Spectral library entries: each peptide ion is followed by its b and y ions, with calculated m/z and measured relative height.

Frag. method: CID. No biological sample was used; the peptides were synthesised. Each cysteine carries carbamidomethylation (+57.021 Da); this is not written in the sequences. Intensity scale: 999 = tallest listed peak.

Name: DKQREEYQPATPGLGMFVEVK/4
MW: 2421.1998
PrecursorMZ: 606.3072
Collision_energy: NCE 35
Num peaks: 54
244.129 30 b2
246.181 40 y2
262.796 10 b6^3+
311.184 70 y5^2+
317.151 30 b7^3+
359.837 20 b8^3+
375.224 80 y3
376.704 80 y6^2+
392.188 20 b9^3+
405.215 150 y7^2+
415.867 30 b10^3+
449.549 50 b11^3+
461.757 60 y8^2+
474.292 200 y4
475.222 60 b7^2+
481.900 10 b12^3+
490.268 20 y9^2+
500.907 100 b13^3+
528.289 60 b4
538.602 50 b14^3+
539.252 509 b8^2+
557.609 490 b15^3+
587.778 430 b9^2+
589.318 170 y11^2+
621.361 460 y5
623.297 130 b10^2+
624.836 50 y12^2+
650.312 230 b17^3+
657.331 40 b5
673.363 40 y13^2+
673.820 410 b11^2+
683.335 210 b18^3+
722.347 50 b12^2+
726.349 180 b19^3+
727.033 100 y19^3+
737.392 80 y14^2+
750.857 430 b13^2+
752.401 250 y6
759.372 170 b20^3+
769.732 40 y20^3+
786.374 200 b6
807.400 539 b14^2+
809.423 370 y7
818.924 30 y15^2+
835.910 999 b15^2+
901.431 190 b16^2+
922.507 20 y8
949.437 30 b7
974.965 20 b17^2+
979.528 20 y9
1076.581 20 y10
1077.496 20 b8
1089.020 30 b19^2+
1090.046 10 y19^2+

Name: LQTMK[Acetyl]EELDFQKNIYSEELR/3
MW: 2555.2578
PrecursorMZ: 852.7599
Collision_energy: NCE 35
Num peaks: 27
242.150 10 b2
288.203 10 y2
343.198 20 b3
546.288 10 y4
576.306 20 y9^2+
633.320 60 y5
640.336 10 y10^2+
644.344 10 b5
713.870 80 y11^2+
767.385 20 b12^2+
771.383 60 y12^2+
796.384 230 y6
824.406 60 b13^2+
827.925 40 y13^2+
880.948 90 b14^2+
892.447 50 y14^2+
902.429 10 b7
909.468 20 y7
956.968 110 y15^2+
1015.513 10 b8
1023.511 50 y8
1042.021 140 y16^2+
1107.541 270 y17^2+
1130.540 20 b9
1158.065 999 y18^2+
1191.580 20 b19^2+
1405.667 10 b11

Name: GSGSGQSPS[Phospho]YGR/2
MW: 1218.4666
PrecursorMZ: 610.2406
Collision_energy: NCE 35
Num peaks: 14
232.140 30 y2
289.114 20 b4
395.204 30 y3
474.194 40 b6
509.703 30 y9^2+
538.214 60 y10^2+
561.226 999 b7
562.202 420 y4
581.730 20 y11^2+
658.279 20 b8
659.255 160 y5
746.287 150 y6
874.345 10 y7
931.367 40 y8

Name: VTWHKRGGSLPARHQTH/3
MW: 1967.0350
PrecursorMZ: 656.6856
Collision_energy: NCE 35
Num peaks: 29
257.124 43 y2
385.183 21 y3
404.732 21 b6^2+
423.720 298 y7^2+
461.754 106 b8^2+
480.262 21 y8^2+
505.270 85 b9^2+
522.242 106 y4
524.262 64 b4
552.289 21 y10^2+
561.812 510 b10^2+
580.800 64 y11^2+
610.338 64 b11^2+
645.857 128 b12^2+
678.343 21 y5
722.898 425 y13^2+
723.907 319 b13^2+
749.380 128 y6
791.427 531 y14^2+
792.437 404 b14^2+
808.458 21 b6
846.433 765 y7
856.466 638 b15^2+
865.479 43 b7
884.467 999 y15^2+
906.990 702 b16^2+
922.501 64 b8
934.991 64 y16^2+
1122.617 128 b10

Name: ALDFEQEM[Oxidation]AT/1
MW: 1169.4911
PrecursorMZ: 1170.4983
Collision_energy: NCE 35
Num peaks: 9
576.266 30 b5
595.239 50 y5
704.325 70 b6
724.282 30 y6
833.368 200 b7
871.350 50 y7
980.403 370 b8
986.377 40 y8
1051.440 999 b9